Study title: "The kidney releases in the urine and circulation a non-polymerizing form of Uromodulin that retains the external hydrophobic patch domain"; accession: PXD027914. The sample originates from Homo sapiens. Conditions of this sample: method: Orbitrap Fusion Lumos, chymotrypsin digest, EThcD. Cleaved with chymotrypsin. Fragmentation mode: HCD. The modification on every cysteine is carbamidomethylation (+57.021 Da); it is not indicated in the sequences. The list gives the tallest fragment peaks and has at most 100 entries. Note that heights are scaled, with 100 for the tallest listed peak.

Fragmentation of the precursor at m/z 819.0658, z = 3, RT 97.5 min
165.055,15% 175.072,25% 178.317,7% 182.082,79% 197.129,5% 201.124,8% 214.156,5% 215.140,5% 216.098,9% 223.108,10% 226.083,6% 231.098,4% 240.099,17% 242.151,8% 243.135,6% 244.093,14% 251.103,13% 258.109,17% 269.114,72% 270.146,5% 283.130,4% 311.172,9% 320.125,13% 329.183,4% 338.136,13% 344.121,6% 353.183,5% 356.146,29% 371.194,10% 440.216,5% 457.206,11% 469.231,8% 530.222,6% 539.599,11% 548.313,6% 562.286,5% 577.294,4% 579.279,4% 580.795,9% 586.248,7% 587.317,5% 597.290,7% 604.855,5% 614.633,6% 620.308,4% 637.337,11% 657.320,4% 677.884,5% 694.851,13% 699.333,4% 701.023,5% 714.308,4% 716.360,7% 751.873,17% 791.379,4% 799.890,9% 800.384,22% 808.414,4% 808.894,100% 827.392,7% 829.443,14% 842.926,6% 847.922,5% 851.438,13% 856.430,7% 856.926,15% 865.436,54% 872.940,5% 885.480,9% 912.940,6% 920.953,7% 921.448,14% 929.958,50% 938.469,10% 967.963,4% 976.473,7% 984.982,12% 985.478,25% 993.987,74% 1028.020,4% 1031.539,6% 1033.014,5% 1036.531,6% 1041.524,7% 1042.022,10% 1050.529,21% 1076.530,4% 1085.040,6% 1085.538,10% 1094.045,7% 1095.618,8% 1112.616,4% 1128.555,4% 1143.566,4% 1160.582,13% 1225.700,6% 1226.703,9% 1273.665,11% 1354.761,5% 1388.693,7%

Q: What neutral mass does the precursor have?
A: That works out to 2454.176 Da: (m/z − 1.00728) × 3.

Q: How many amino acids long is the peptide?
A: 21 amino acid residues.

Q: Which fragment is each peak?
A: 182.08: y1+ +Y; 269.11: y2+ +S; 356.15: y3+ +S; 469.23: y4+ +I; 597.29: y5+ +Q; 244.09: b2+ +NE; 587.32: b5+ +KSK; 716.36: b6+ +E; 829.44: b7+ +L; 1031.54: b9+ +TT; 1160.58: b10+ +E; 580.80: b10++; 1273.67: b11+ +I; 637.34: b11++; 1388.69: b12+ +D; 694.85: b12++; 751.87: b13++ +N; 808.89: b14++ +N; 865.44: b15++ +I; 929.96: b16++ +E; 993.99: b17++ +Q; 1050.53: b18++ +I; 1094.05: b19++ +S; 251.10: y2-H2O+; 338.14: y3-H2O+; 579.28: y5-H2O+; 226.08: b2-H2O+; 699.33: b6-NH3+; 1143.57: b10-NH3+; 799.89: b14-H2O++; 800.38: b14-NH3++; 856.43: b15-H2O++; 856.93: b15-NH3++; 920.95: b16-H2O++; 921.45: b16-NH3++; 984.98: b17-H2O++; 985.48: b17-NH3++; 1041.52: b18-H2O++; 1042.02: b18-NH3++; 1085.04: b19-H2O++; 1085.54: b19-NH3++; 1128.56: b20-H2O++; 216.10: a2+; 175.07: internal SS; 197.13: internal LT-H2O; 201.12: internal IS; 214.16: internal QI-CO; 215.14: internal LT; 231.10: internal TE; 240.10: internal EQ-H2O; 242.15: internal QI; 243.14: internal EL; 258.11: internal EQ; 311.17: internal QIS-H2O; 329.18: internal QIS; 344.12: internal DNN; 353.18: internal IEQ-H2O; 371.19: internal IEQ; 457.21: internal IDNN

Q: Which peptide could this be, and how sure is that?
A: NEKSKELTTEIDNNIEQISSY
Confidence in the match: 99%

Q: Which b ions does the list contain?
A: b2, b5, b6, b7, b9, b10, b11, b12, b13, b14, b15, b16, b17, b18 and b19.

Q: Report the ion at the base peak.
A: The peak at m/z 808.894 is the ion b14++, which here means the first 14 residues (NEKSKELTTEIDNN), charge 2+.

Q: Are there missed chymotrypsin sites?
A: 1 missed, following L7.